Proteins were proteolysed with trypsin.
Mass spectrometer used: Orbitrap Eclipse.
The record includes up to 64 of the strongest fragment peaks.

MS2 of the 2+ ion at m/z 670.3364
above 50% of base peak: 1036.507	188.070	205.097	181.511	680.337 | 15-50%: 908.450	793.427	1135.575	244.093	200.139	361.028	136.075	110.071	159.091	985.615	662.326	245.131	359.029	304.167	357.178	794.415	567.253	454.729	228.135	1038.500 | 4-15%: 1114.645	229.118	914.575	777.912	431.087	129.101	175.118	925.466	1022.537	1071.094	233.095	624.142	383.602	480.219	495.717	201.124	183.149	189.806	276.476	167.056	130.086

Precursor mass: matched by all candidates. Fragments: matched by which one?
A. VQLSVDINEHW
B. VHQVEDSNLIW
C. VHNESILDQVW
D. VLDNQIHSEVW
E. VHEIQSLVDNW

C, which is VHNESILDQVW. Matched fragment ions of the b and y series: 3 for A, 2 for B, 10 for C, 4 for D and 3 for E.

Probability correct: 0.99
Marked peaks:
y1	205.10
y2	304.17
b4	480.22
b5	567.25
b6	680.34
b7	793.43
b8	908.45
b8++	454.73
b9	1036.51
b10	1135.58
b6-H2O	662.33
internal QV-CO	200.14
internal SI	201.12
internal QV	228.14
internal LD	229.12
internal NE	244.09
internal LDQ	357.18
H immonium	110.07
W immonium	159.09